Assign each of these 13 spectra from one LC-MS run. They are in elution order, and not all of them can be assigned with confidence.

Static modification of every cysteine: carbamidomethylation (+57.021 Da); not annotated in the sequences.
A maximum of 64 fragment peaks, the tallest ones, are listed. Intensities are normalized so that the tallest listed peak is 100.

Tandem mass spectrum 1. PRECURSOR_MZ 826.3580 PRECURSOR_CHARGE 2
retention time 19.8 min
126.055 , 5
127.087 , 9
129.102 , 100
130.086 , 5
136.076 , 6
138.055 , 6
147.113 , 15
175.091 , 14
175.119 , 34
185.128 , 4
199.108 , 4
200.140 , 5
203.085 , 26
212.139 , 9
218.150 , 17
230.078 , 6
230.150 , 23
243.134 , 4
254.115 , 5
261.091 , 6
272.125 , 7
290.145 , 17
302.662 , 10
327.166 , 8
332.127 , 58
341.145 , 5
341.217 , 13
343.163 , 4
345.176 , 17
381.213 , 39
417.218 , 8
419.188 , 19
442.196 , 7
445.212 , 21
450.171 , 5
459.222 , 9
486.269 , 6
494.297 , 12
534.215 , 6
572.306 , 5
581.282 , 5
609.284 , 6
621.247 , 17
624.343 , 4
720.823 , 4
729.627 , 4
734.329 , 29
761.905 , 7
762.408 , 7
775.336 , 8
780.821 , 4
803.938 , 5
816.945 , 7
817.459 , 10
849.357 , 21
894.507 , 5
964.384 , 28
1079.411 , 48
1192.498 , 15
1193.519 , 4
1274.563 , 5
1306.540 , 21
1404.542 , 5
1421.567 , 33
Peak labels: y1 (175.119); b2-H2O (212.139); int DN (230.078); b2 (230.150); y2 (290.145); b3-H2O (327.166); int DNL (343.163); b3 (345.176); y3 (419.188); b4-NH3 (442.196); b4 (459.222); y4 (534.215); b5 (572.306); y5 (621.247); y6 (734.329); y13++ (775.336); y7 (849.357); y8 (964.384); y9 (1079.411); y10 (1192.498); y11 (1306.540); y12-NH3 (1404.542); y12 (1421.567)
Candidates:
1) TKDNLDDDLSDEDR via the M+1 peak: high
Bonds covered: 13 of 13
Source protein: 26S proteasome non-ATPase regulatory subunit 2 (EmuJ_000223600, A0A087W1P8)
Taxon: Echinococcus multilocularis

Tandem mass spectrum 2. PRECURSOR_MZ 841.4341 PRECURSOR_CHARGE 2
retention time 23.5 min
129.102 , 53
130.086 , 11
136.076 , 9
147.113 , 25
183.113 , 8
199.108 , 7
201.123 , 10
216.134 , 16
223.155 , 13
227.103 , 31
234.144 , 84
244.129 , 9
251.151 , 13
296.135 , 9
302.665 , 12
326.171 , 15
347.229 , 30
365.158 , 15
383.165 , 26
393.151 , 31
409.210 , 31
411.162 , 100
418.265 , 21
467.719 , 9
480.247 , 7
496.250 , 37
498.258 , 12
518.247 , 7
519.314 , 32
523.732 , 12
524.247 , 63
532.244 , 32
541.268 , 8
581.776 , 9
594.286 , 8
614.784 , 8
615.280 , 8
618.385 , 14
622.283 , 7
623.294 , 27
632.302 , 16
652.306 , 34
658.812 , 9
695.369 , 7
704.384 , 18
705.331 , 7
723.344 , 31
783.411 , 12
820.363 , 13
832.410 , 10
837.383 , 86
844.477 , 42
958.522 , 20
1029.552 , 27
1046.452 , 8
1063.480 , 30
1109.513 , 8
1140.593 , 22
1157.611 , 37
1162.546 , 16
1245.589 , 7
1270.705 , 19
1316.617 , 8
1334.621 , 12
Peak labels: y1-H2O (129.102); y1-NH3 (130.086); y1 (147.113); int VT-H2O (183.113); int PE-CO (199.108); int VT (201.123); y2-H2O (216.134); int HI-CO (223.155); int PE (227.103); y2 (234.144); int HI (251.151); int GTH (296.135); int PEV (326.171); y3 (347.229); a4 (383.165); b4-H2O (393.151); b4 (411.162); y4 (418.265); b9++ (467.719); a5 (496.250); int PEVTA (498.258); y5 (519.314); b10-NH3++ (523.732); b5 (524.247); b10++ (532.244); b11++ (581.776); y6 (618.385); b12-H2O++ (623.294); b12++ (632.302); b6 (652.306); b13-H2O++ (658.812); y13-H2O++ (695.369); y13++ (704.384); b7-H2O (705.331); b7 (723.344); y15++ (783.411); b8-NH3 (820.363); parent-NH3++ (832.410); b8 (837.383); y8 (844.477); y9 (958.522); y10 (1029.552); b10-NH3 (1046.452); b10 (1063.480); y11-NH3 (1140.593); y11 (1157.611); b11 (1162.546); b12-H2O (1245.589); y12 (1270.705); b13-H2O (1316.617); b13 (1334.621)
Candidates:
1) DGTHIQANPEVTAISK via the M+1 peak: high
Bonds covered: 14 of 15
Source protein: Ubiquitin protein ligase BRE1 (EmuJ_000836300, A0A068YBV6)
Taxon: Echinococcus multilocularis

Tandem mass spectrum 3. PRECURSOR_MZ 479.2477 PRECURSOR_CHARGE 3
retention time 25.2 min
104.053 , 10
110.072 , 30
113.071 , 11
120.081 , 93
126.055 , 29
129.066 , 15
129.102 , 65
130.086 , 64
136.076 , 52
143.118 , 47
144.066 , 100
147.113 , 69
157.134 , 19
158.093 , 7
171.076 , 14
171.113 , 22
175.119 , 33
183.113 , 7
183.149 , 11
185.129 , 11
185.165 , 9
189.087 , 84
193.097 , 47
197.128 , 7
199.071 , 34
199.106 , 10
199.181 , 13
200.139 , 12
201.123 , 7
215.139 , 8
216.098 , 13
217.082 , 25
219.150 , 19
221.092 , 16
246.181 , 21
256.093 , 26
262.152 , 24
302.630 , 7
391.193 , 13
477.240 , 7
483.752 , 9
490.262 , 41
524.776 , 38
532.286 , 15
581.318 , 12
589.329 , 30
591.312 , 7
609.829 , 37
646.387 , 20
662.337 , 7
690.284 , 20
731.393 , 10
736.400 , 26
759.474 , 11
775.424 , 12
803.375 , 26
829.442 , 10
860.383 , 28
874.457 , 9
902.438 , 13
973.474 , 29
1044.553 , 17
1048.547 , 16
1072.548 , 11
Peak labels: Imm-M (104.053); y1-H2O (129.102); y1-NH3 (130.086); y1 (147.113); a2 (189.087); b2-H2O (199.071); b2 (217.082); y2 (246.181); b3-H2O (256.093); y9++ (524.776); y10++ (581.318); y11++ (609.829); y9 (1048.547)
Candidates:
1) DTGIGMTRDELVK via the M+1 peak: fairly high
Bonds covered: 5 of 12
Source protein: Endoplasmin (EmuJ_001043900, A0A068YD70)
Taxon: Echinococcus multilocularis

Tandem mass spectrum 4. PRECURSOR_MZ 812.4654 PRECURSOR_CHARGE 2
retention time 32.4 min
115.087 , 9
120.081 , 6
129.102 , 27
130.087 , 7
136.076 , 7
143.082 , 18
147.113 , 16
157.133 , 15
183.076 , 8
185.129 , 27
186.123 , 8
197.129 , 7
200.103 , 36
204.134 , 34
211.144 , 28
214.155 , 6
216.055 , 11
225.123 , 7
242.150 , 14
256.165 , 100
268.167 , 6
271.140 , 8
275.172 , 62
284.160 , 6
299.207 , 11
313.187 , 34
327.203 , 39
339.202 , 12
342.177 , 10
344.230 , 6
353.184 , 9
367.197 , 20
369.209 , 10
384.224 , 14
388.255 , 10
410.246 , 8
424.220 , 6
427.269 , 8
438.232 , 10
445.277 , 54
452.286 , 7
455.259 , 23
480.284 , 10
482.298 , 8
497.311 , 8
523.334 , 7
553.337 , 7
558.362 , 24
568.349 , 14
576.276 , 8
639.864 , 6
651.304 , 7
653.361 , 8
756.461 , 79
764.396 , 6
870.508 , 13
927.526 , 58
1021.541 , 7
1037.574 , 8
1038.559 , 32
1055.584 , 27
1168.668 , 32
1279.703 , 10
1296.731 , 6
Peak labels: a2 (115.087); y1-H2O (129.102); y1-NH3 (130.087); b2 (143.082); y1 (147.113); int AL-CO (157.133); int AL (185.129); y2-H2O (186.123); int AQ (200.103); y2 (204.134); int QL-CO (214.155); int QL (242.150); b3 (256.165); y3 (275.172); a4 (299.207); int LAQ (313.187); b4 (327.203); int ALAQ (384.224); y4 (388.255); a5 (427.269); b5-NH3 (438.232); y5 (445.277); b5 (455.259); int PTLGI (482.298); int PTLGIA (553.337); y6 (558.362); b6 (568.349); y13-H2O++ (639.864); y8 (756.461); y9 (870.508); y10 (927.526); y11-H2O (1037.574); y11-NH3 (1038.559); y11 (1055.584); y12 (1168.668); y13-NH3 (1279.703); y13 (1296.731)
Candidates:
1) AALAQLQGNPTLGIAGK via the M+1 peak: high
Bonds covered: 14 of 16

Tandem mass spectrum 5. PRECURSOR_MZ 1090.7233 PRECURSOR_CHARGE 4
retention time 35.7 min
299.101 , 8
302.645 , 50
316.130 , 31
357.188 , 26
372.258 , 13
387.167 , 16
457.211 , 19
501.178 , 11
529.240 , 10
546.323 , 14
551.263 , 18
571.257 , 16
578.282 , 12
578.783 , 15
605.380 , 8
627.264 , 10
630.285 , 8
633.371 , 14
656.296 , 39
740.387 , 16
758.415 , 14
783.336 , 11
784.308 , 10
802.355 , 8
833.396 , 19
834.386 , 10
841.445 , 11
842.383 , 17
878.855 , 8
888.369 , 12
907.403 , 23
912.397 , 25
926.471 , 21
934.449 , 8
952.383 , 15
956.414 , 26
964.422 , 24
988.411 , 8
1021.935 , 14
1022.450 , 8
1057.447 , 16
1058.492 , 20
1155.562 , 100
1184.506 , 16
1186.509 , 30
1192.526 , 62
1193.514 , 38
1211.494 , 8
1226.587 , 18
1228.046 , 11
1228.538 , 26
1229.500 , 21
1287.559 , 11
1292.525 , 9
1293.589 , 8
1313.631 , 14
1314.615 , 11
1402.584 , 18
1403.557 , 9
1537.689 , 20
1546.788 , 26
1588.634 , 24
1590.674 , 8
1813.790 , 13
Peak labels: int EW (316.130); b3 (357.188); y3 (372.258); int WEA (387.167); int PMID (457.211); int PDCQ (501.178); b9++ (529.240); y10++ (578.282); y10++ iso1 (578.783); b6 (656.296); y7 (841.445); b7 (842.383); b15-H2O++ (878.855); y16++ (907.403); b16++ (952.383); b8 (956.414); y17++ (964.422); y18++ (1021.935); y9 (1058.492); y10 (1155.562); b10 (1186.509); y21++ (1192.526); y11 (1226.587); y22++ (1228.046); y22++ iso1 (1228.538); b11 (1287.559); y12 (1313.631); b12 (1402.584); b14 (1588.634); y16 (1813.790)
Candidates:
1) AERPSDWNTETDGEWEAPMIDNPDCQSAPGCGPWEKPK via the M+2 peak: high
Bonds covered: 20 of 37
Source protein: Calnexin (EmuJ_000875100, A0A068YFY2)
Taxon: Echinococcus multilocularis

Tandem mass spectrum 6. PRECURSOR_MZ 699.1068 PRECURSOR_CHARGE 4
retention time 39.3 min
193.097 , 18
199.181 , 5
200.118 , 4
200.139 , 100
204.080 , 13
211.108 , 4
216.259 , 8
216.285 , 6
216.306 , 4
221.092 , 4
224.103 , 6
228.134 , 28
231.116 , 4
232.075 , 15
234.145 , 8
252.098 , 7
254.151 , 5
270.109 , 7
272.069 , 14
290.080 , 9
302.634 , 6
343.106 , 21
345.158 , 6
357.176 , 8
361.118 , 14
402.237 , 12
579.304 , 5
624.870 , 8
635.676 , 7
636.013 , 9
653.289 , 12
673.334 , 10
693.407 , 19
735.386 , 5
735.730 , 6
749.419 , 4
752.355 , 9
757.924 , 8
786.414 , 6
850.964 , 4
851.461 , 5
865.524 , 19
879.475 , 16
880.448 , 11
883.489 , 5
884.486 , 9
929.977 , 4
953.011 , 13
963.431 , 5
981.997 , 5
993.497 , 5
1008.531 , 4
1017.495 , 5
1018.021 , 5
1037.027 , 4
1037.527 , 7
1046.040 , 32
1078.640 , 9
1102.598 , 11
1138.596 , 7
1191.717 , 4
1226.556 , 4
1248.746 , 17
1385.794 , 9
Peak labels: a2 (200.139); int CA-CO (204.080); b2-NH3 (211.108); b2 (228.134); int CA (232.075); y2 (234.145); int EC-H2O (272.069); int EC (290.080); int ECA-H2O (343.106); int CAI (345.158); b3 (357.176); int ECA (361.118); y4 (402.237); y12++ (624.870); y17+++ (635.676); y17+++ iso1 (636.013); y13++ (693.407); y20+++ (735.386); y14-NH3++ (749.419); y14++ (757.924); y15++ (850.964); y15++ iso1 (851.461); y8 (865.524); y16++ (879.475); y17++ (953.011); y18-H2O++ (1008.531); y19-H2O++ (1037.027); y19-NH3++ (1037.527); y19++ (1046.040); y10 (1078.640); y20++ (1102.598); y11 (1191.717); y12 (1248.746); y13 (1385.794)
Candidates:
1) NIECAIGEFGWEHGLNVPRPLPASK via the M+2 peak: high
Bonds covered: 15 of 24
Source protein: glutamate synthase (NADH) (A0A068Y3C2)
Taxon: Echinococcus multilocularis

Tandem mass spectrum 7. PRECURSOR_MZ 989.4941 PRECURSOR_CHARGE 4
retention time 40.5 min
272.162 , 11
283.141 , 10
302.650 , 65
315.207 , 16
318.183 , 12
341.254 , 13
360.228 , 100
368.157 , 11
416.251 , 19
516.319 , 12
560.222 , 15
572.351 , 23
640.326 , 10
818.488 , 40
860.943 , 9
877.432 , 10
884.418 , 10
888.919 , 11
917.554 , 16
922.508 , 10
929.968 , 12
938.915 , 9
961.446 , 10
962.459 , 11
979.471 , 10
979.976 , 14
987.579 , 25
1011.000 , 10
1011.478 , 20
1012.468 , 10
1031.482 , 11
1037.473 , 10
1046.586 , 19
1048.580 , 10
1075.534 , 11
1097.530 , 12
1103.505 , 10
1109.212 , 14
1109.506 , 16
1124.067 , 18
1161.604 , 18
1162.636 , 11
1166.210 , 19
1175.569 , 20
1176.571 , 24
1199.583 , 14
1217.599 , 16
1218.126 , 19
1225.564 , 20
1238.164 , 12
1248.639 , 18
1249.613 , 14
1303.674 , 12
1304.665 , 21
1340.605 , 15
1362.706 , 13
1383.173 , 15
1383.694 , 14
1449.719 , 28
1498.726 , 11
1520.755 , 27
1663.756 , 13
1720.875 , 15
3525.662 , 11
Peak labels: b3 (360.228); y4 (416.251); b5 (516.319); y5 (572.351); y7 (818.488); y16++ (860.943); y8 (917.554); y18++ (1011.000); y9 (1046.586); y29+++ (1109.212); y10 (1161.604); b21++ (1217.599); y11 (1248.639); y12 (1362.706); y24++ (1383.173); y13 (1449.719); y14 (1520.755); y16 (1720.875)
Candidates:
1) FLVVGITDNTESEDWKVYHTVASNSDEVFVRPTAK via the M+1 peak: fairly high
Bonds covered: 16 of 34
Source protein: Protein disulfide-isomerase (EmuJ_000094600, A0A087VY02)
Taxon: Echinococcus multilocularis

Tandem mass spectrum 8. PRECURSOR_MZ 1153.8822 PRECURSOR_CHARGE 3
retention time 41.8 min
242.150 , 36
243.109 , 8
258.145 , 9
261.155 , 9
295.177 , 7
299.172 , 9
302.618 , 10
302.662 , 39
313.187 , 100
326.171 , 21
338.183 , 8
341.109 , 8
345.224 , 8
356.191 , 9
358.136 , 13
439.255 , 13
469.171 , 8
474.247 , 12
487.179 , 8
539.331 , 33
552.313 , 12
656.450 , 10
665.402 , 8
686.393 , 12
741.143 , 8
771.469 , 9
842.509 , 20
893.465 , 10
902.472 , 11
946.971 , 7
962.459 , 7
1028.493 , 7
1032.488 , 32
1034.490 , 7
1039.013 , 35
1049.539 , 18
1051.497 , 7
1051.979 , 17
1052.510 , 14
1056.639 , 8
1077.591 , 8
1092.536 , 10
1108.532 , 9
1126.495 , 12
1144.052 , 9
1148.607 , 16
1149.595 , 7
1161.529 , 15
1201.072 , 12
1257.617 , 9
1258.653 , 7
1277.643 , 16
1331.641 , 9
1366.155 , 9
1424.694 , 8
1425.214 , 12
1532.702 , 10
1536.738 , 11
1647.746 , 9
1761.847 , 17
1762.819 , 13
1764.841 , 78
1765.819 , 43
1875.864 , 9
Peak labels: b2 (242.150); y2-H2O (258.145); b3-H2O (338.183); b3 (356.191); y9 (1032.488); y20++ (1051.497); y10 (1161.529); y23++ (1201.072); y24++ (1257.617); y12 (1331.641); b31-NH3++ (1647.746)
Candidates:
1) IQNNEESELN(deam)ALGAVIDDEAGIEPSRGETEEK via the M+2 peak: low
2) IQNNEESELNALGAVIDDEAGIEPSRGETEEK via the M+3 peak: very low
Source protein: Lin1 protein (EmuJ_000992100, A0A068YJ47)
Taxon: Echinococcus multilocularis

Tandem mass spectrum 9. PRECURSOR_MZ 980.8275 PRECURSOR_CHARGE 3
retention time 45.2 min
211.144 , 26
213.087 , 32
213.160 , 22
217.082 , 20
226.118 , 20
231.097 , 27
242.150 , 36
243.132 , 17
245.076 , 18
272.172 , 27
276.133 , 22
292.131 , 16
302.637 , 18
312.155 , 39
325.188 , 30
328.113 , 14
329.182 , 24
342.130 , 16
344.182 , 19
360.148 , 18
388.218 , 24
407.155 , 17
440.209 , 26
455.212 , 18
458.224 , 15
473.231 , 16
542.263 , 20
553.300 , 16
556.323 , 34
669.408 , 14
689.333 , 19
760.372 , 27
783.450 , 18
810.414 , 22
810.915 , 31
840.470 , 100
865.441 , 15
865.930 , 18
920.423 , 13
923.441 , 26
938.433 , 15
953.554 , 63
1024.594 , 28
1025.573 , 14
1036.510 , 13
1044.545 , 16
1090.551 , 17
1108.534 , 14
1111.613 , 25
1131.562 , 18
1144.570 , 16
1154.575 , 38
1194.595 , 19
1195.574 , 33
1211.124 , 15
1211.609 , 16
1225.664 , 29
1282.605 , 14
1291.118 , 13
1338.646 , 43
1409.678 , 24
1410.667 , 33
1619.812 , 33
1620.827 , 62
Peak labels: b2 (217.082); int LAG (242.150); b3-H2O (312.155); int SIQ (329.182); int LET (344.182); b4-H2O (440.209); b4 (458.224); y4 (542.263); b5-H2O (553.300); y5 (689.333); y6 (760.372); y15++ (810.414); y15++ iso1 (810.915); y16-H2O++ (865.441); y16-NH3++ (865.930); y7 (923.441); y8 (1036.510); y10 (1194.595); y12 (1338.646); y13 (1409.678); y15 (1619.812); y15 iso1 (1620.827)
Candidates:
1) ESIQLETEIFQPLAGSGTLYAFHTER via the M+3 peak: fairly high
Bonds covered: 11 of 25
Source protein: Mannose 1 phosphate guanyltransferase (EmuJ_001085800, A0A068YIL5)
Taxon: Echinococcus multilocularis

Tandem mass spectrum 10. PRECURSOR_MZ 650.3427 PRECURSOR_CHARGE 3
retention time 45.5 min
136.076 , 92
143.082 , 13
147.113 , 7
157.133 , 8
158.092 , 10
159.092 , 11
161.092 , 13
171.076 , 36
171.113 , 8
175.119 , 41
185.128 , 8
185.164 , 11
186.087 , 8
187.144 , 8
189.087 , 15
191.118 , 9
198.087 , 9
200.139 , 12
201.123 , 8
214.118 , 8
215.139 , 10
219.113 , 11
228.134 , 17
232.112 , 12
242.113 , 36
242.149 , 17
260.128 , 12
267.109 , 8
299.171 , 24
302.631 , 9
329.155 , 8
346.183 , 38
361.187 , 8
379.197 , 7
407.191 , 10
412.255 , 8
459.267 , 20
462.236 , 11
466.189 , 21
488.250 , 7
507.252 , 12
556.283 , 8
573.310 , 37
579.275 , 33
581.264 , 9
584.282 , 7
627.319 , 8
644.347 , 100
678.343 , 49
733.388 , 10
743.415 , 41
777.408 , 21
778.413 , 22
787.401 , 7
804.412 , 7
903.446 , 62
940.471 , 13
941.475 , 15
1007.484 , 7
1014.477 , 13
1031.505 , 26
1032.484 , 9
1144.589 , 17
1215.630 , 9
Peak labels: int LA-CO (157.133); y1-NH3 (158.092); a2 (161.092); b2-H2O (171.076); int VA (171.113); y1 (175.119); int LA (185.128); int AN (186.087); b2 (189.087); int AF-CO (191.118); int NL-CO (200.139); int VN (214.118); int AF (219.113); int NL (228.134); b3-H2O (242.113); int LQ (242.149); int NLA (299.171); y3-NH3 (329.155); y3 (346.183); int FVN (361.187); a4 (379.197); b4 (407.191); int NLAL (412.255); y4 (459.267); b5-H2O (488.250); y5-NH3 (556.283); y5 (573.310); y6-NH3 (627.319); y6 (644.347); b7 (733.388); y7 (743.415); b8-NH3 (787.401); y8 (903.446); y9-NH3 (1014.477); y9 (1031.505); y10 (1144.589); y11 (1215.630)
Candidates:
1) STAFVNLALQCVANIGNR via the M+1 peak: high
Bonds covered: 12 of 17
Source protein: AP-2 complex subunit alpha (EmuJ_001050200, A0A068YKU8)
Taxon: Echinococcus multilocularis

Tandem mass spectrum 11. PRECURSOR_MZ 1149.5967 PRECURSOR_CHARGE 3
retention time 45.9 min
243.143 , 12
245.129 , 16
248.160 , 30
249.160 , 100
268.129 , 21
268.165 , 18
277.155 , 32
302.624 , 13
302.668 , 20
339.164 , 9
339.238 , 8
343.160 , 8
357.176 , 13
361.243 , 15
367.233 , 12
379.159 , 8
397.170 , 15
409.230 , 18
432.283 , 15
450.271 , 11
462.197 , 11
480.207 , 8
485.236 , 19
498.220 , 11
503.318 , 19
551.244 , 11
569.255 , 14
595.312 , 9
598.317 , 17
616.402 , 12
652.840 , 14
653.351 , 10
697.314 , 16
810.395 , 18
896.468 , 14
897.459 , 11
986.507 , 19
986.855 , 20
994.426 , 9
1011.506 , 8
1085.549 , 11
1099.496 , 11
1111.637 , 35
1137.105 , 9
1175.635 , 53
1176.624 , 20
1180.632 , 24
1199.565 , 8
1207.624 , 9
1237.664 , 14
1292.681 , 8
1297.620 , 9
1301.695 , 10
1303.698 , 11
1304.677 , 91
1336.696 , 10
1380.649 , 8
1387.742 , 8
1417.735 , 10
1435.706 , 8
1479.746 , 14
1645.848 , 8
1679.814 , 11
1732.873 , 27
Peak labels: y2 (248.160); a2 (249.160); b2 (277.155); int NID (343.160); int PSTA (357.176); y3 (361.243); int PDPS (397.170); y4 (432.283); int PSTAQ (485.236); int PDPST (498.220); y5 (503.318); int PDPSTA (569.255); int PSTAQL (598.317); y6 (616.402); y11-CH4SO (1111.637); y21++ (1137.105); y11 (1175.635); y22++ (1180.632); y24-NH3++ (1292.681)
Candidates:
1) YLPDPSTAQLSSDVVNIDLNKPM(ox)SEVLAALTK via the M+1 peak: medium
2) YLPDPSTAQ(deam)LSSDVVNIDLNKPM(ox)SEVLAALTK: very low
Source protein: fumarate hydratase (EmuJ_000256500, A0A087W2H9)
Taxon: Echinococcus multilocularis

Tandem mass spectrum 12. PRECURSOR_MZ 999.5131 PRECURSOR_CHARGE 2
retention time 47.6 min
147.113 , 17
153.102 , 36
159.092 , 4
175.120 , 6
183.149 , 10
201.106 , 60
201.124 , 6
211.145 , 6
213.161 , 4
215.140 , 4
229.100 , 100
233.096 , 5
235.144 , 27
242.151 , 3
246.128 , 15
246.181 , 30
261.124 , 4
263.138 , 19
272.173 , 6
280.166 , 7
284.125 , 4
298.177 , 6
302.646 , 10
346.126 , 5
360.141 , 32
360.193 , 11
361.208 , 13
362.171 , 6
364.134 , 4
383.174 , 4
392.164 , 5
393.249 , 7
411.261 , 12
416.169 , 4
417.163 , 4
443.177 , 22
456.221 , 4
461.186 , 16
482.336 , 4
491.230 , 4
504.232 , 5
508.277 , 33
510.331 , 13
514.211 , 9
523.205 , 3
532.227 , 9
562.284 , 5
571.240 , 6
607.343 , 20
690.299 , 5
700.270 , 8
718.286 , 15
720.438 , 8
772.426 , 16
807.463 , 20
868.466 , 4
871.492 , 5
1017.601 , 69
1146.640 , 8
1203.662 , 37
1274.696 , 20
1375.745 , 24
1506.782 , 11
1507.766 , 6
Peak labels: y1 (147.113); int PI-CO (183.149); int PM-CO (201.106); int IS (201.124); int PI (211.145); int LV (213.161); int PM (229.100); int MT (233.096); a2 (235.144); y2 (246.181); int YP (261.124); b2 (263.138); int PIS-H2O (280.166); int GEP (284.125); int PIS (298.177); int MMT-H2O (346.126); int PMM (360.141); b3 (360.193); y3 (361.208); int VFD (362.171); int MMT (364.134); int YPM (392.164); int PISL (411.261); int PMMT (461.186); b4 (491.230); y4 (508.277); int PISLV (510.331); int YPMM (523.205); int PMMTA (532.227); y5 (607.343); y6 (720.438); y7 (807.463); y9 (1017.601); y10 (1146.640); y11 (1203.662); y12 (1274.696); y13 (1375.745); y14 (1506.782)
Candidates:
1) VYPMMTAGEPISLVFDVK via the M+1 peak: high
Bonds covered: 15 of 17
Source protein: Glycoside hydrolase subgroup catalytic core (EmuJ_000059500, A0A087VXG1)
Taxon: Echinococcus multilocularis

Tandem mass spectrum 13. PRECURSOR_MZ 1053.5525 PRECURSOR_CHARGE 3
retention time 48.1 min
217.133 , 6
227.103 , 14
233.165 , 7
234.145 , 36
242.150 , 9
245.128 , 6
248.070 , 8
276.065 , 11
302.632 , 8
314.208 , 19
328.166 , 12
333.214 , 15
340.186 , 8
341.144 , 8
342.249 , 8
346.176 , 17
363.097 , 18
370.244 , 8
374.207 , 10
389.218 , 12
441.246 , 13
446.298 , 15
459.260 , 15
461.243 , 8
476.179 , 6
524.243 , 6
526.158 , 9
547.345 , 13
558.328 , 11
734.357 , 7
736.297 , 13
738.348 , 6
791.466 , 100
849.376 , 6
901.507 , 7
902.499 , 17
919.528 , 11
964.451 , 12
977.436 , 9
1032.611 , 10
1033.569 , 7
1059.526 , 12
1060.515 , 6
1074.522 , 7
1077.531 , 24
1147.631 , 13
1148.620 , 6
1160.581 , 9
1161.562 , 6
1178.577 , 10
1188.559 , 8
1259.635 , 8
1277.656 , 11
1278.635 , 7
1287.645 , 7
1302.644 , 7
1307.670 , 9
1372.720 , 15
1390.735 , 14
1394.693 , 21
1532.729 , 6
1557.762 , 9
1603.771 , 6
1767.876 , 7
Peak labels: int PF-CO (217.133); int PE (227.103); y2 (234.145); int LQ (242.150); int PF (245.128); int SC (248.070); int CD (276.065); b3 (314.208); int PFT-H2O (328.166); y3 (333.214); int PEI (340.186); int PFT (346.176); int SCD (363.097); int PIY (374.207); y4 (446.298); int PFTL (459.260); int SCDL (476.179); int YSCD (526.158); y5 (547.345); int PFTLV (558.328); int PIYSCD (736.297); y7 (791.466); y8-H2O (901.507); y8-NH3 (902.499); y8 (919.528); y9 (1032.611); y10 (1147.631); b11-H2O (1259.635); b11 (1277.656); y11 (1307.670); b12-H2O (1372.720); b12 (1390.735); y12 (1394.693); y13 (1557.762)
Candidates:
1) VLTPEIAWHETLPIYSCDLQPFTLVSK via the M+1 peak: high
Bonds covered: 14 of 26
Source protein: Chromatin assembly factor 1 subunit b (EmuJ_000461100, A0A068Y5B3)
Taxon: Echinococcus multilocularis

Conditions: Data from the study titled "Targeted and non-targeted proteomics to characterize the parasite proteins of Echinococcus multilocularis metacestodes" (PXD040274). Material from Echinococcus multilocularis was analysed. Conditions of this sample: material: metacestode vesicle tissue; method: nanoLC C18, Q Exactive, data-dependent label-free. Proteolysis: trypsin. Fragmentation technique: HCD.